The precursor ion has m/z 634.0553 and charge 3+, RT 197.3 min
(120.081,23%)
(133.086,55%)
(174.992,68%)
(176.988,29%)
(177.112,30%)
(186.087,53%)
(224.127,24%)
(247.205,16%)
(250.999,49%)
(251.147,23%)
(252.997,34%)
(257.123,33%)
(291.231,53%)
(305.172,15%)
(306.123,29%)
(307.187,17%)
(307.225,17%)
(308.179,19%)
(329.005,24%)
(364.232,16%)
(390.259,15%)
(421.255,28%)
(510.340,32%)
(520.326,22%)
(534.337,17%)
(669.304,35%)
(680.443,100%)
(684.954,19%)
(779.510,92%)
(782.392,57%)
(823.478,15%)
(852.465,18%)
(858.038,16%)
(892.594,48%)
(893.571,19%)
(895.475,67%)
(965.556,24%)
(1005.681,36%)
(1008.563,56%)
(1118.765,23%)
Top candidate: (+43.01)-AAAFQHLLLLVGIHLLK (very high)
Chemical formula: C91H150N24O20
Precursor error: -0.9 ppm
Backbone bonds with an ion: 10 of 16
Source protein: Myb-binding protein 1A (MYBBP1A, Q9BQG0)
Location: 592-608
Protein's organism: Homo sapiens
Precursor neutral mass: 1899.144 Da
Fragment matches: 120.08 -> imm. F | 186.09 -> b2 | 257.12 -> b3 | 364.23 -> int. HLL | 390.26 -> y7²⁺ | 421.26 -> int. GIHL | 510.34 -> y4 | 669.30 -> b6 | 680.44 -> y6 | 684.95 -> y12²⁺ | 779.51 -> y7 | 782.39 -> b7 | 858.04 -> y15²⁺ | 892.59 -> y8 | 895.48 -> b8 | 1005.68 -> y9 | 1008.56 -> b9 | 1118.77 -> y10

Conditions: Sample source (organism): Homo sapiens. Conditions of this sample: run type: fraction series; strain: HEK293; material: cells; dose: 1 mg peptide; fraction: 06. Digestion protease: trypsin. The fragmentation method was HCD.